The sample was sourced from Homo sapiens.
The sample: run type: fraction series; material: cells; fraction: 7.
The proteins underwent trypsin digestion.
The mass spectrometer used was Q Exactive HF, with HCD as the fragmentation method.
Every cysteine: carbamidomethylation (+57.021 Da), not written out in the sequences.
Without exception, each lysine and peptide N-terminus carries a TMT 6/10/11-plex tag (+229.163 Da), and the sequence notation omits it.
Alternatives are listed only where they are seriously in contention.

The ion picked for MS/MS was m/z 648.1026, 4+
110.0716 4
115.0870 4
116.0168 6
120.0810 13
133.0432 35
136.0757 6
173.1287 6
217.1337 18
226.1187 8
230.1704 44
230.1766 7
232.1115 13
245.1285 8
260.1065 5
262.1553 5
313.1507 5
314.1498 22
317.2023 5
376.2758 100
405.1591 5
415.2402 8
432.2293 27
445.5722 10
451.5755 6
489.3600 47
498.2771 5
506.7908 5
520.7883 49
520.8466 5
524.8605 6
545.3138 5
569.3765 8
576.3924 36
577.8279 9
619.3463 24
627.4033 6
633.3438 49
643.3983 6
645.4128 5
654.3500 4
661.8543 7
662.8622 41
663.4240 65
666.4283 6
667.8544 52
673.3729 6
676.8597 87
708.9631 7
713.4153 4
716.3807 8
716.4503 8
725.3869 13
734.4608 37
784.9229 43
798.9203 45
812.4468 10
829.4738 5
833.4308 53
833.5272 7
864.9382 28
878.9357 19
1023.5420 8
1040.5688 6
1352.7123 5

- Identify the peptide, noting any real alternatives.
  SDLQRPNPQSPFCVASSLK (prob. 0.99)

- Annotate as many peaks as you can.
  376.2758 y1 | 489.3600 y2 | 576.3924 y3 | 663.4240 y4 | 734.4608 y5 | 833.5272 y6 | 619.3463 y9++ | 662.8622 y10++ | 317.2023 b1 | 432.2293 b2 | 545.3138 b3 | 673.3729 b4 | 829.4738 b5 | 415.2402 b5++ | 1040.5688 b7 | 520.7883 b7++ | 633.3438 b9++ | 1352.7123 b10 | 676.8597 b10++ | 725.3869 b11++ | 798.9203 b12++ | 878.9357 b13++ | 645.4128 y4-H2O | 716.4503 y5-H2O | 654.3500 y10-NH3++ | 812.4468 b5-NH3 | 1023.5420 b7-NH3 | 667.8544 b10-H2O++ | 716.3807 b11-H2O++ | 217.1337 int PF-CO | 226.1187 int PQ | 232.1115 int CV-CO | 245.1285 int PF | 260.1065 int CV | 313.1507 int PQS | 405.1591 int PFC | 120.0810 immonium F | 133.0432 immonium C(cam) | 230.1704 tag ion

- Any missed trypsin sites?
  None present.

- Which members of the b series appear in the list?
  b1, b2, b3, b4, b5, b7, b9, b10, b11, b12 and b13.